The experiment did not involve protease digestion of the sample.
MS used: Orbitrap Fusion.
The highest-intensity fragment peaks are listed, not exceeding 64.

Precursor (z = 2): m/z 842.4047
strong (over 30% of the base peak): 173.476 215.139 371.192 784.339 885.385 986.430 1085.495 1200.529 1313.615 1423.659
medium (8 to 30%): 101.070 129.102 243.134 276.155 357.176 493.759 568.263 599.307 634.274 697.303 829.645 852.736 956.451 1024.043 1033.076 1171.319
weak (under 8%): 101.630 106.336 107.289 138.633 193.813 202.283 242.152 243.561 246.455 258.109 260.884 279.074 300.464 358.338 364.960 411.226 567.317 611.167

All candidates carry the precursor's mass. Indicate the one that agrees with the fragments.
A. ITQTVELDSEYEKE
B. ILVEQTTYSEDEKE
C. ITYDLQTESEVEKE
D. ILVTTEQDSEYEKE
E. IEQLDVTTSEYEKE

Candidate E. Totals of matched b and y ions: 5 for A, 1 for B, 2 for C, 4 for D and 12 for E.

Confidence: 0.99
Marked peaks: 101.070 -> immonium Q | 215.139 -> a2 | 242.152 -> internal QL | 243.134 -> b2 | 258.109 -> internal EQ | 276.155 -> y2 | 357.176 -> internal QLD | 371.192 -> b3 | 568.263 -> y4 | 599.307 -> b5 | 697.303 -> y5 | 784.339 -> y6 | 885.385 -> y7 | 986.430 -> y8 | 1085.495 -> y9 | 1200.529 -> y10 | 1313.615 -> y11 | 1423.659 -> y12-H2O